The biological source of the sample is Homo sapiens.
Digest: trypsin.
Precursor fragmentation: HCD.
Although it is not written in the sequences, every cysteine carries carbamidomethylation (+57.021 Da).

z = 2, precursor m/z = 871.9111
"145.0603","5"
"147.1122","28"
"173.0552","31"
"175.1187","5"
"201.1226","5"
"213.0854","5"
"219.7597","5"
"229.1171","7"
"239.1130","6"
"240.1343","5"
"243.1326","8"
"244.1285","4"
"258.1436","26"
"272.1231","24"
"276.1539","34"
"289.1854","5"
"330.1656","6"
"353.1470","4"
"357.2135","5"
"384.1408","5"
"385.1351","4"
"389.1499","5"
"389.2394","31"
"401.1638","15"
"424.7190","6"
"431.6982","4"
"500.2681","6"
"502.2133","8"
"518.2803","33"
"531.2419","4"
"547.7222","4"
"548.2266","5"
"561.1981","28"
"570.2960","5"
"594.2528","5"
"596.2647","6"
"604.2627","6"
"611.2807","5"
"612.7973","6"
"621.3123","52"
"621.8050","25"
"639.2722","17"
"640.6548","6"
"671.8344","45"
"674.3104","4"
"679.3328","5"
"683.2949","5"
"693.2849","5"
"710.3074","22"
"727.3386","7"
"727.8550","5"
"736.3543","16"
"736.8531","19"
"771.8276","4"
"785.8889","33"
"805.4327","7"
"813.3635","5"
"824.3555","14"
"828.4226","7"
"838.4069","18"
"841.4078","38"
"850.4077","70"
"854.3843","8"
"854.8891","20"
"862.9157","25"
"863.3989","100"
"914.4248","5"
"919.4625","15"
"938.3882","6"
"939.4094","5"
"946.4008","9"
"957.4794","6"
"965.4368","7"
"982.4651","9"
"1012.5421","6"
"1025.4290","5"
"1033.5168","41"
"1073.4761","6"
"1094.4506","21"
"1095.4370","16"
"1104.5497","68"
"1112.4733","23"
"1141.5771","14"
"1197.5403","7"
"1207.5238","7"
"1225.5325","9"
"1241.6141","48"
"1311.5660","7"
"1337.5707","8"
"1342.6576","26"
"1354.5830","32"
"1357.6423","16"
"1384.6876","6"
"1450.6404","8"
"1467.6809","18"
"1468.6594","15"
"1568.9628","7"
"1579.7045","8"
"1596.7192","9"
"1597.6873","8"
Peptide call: [Carbamyl]-EVETHANNSSIELEK, 0.99
Mass error: -2.4 ppm; Backbone bonds with an ion: 14 of 14; Species: Homo sapiens; Measured neutral mass: 1741.808 Da; Order not fixed by the main ion series: none
Peak assignments: 147.1122 y1 +K; 276.1539 y2 +E; 389.2394 y3 +L; 518.2803 y4 +E; 805.4327 y7 +SSI; 919.4625 y8 +N; 1033.5168 y9 +N; 1104.5497 y10 +A; 1241.6141 y11 +H; 621.3123 y11 2+; 1342.6576 y12 +T; 671.8344 y12 2+; 736.3543 y13 2+ +E; 785.8889 y14 2+ +V; 173.0552 b1 +[Carbamyl]-E; 272.1231 b2 +V; 401.1638 b3 +E; 502.2133 b4 +T; 639.2722 b5 +H; 710.3074 b6 +A; 824.3555 b7 +N; 938.3882 b8 +N; 1025.4290 b9 +S; 1112.4733 b10 +S; 1225.5325 b11 +I; 1354.5830 b12 +E; 1467.6809 b13 +L; 1596.7192 b14 +E; 258.1436 y2-H2O; 500.2681 y4-H2O; 612.7973 y11-NH3 2+; 727.3386 y13-H2O 2+; 1094.4506 b10-H2O; 1095.4370 b10-NH3; 547.7222 b10-H2O 2+; 548.2266 b10-NH3 2+; 1207.5238 b11-H2O; 604.2627 b11-H2O 2+; 1337.5707 b12-NH3; 1450.6404 b13-NH3; 1579.7045 b14-NH3; 145.0603 a1; 244.1285 a2; 611.2807 a5; 1197.5403 a11; 862.9157 parent-H2O 2+; 863.3989 parent-NH3 2+; 201.1226 SI internal; 229.1171 VE internal; 239.1130 TH internal; 243.1326 IE internal; 330.1656 VET internal; 736.8531 y13 2+ 13C